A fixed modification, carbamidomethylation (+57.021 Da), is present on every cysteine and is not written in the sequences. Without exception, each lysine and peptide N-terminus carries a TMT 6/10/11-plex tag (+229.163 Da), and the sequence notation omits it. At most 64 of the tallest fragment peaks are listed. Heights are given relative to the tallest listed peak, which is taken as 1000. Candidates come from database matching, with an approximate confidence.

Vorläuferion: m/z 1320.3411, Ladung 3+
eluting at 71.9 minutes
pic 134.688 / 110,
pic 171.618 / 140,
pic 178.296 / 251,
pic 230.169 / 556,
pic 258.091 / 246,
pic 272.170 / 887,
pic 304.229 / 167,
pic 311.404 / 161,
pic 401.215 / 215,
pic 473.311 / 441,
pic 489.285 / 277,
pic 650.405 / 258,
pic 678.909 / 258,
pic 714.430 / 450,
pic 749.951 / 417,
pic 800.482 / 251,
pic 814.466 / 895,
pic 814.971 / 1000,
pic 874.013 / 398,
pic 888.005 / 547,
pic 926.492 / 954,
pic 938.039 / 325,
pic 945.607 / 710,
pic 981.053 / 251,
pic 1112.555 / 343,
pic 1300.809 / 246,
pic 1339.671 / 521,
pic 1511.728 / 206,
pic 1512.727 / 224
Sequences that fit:
#1 SATVKPGTVGAAEFVSPCETGDNIGEPSVLEEPR: 0.90
PTMs: only the fixed ones | Mass error: -0.5 ppm | Backbone bonds with an ion: 15 of 33 | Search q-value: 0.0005 | Measured neutral mass: 3958.001 Da
Peak identities: 272.17 (y2), 401.22 (y3), 926.49 (y8), 1112.56 (y10), 1339.67 (y12), 1511.73 (y14), 489.29 (b3), 945.61 (b5), 473.31 (b5++), 650.41 (b9++), 678.91 (b10++), 714.43 (b11++), 749.95 (b12++), 814.47 (b13++), 888.01 (b14++), 981.05 (b16++), 258.09 (int PC), 230.17 (tag ion), 814.97 (b13++ isotope), 1512.73 (y14 isotope)

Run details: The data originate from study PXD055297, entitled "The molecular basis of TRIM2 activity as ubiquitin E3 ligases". Species listed for the study: Homo sapiens and Mus musculus. Sample details: method: TMT isobaric labelling, high pH reversed-phase fractionation, nanoLC-MS/MS DDA; fraction: fraction 10. Protease for the digest: trypsin. Fragment ions were generated by HCD.